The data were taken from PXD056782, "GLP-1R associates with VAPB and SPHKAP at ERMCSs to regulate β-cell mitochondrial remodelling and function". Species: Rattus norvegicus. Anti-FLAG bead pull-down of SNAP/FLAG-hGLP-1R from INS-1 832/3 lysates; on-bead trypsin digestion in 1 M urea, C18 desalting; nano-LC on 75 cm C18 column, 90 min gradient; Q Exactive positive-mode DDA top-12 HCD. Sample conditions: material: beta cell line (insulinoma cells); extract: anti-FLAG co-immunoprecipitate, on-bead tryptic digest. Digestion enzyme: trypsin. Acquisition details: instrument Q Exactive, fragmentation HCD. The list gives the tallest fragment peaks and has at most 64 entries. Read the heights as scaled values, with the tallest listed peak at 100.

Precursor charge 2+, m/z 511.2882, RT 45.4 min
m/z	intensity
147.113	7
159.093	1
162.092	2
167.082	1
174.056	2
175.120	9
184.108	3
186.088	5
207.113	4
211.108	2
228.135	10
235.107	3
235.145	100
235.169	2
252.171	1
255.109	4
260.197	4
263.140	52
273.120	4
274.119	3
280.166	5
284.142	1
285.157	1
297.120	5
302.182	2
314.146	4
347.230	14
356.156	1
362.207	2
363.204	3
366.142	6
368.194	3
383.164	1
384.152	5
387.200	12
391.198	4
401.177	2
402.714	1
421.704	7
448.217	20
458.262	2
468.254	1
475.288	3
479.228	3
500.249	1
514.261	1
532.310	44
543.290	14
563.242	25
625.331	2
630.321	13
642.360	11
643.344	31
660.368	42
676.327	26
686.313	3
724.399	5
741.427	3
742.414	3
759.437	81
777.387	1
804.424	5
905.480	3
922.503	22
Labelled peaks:
| m/z | ion |
|---|---|
| 175.120 | y1 |
| 391.198 | y3 |
| 660.368 | y6 |
| 759.437 | y7 |
| 922.503 | y8 |
| 263.140 | b2 |
| 362.207 | b3 |
| 543.290 | y5-H2O |
| 642.360 | y6-H2O |
| 643.344 | y6-NH3 |
| 741.427 | y7-H2O |
| 905.480 | y8-NH3 |
| 742.414 | b7-H2O |
| 235.145 | a2 |
Matches:
1. VYVVGLESR (prob. 95%)
Theoretical neutral mass: 1020.5604 Da | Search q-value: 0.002 | From protein: CREB3 (Creb3, A0A075FKQ4) | Precursor neutral mass: 1020.562 Da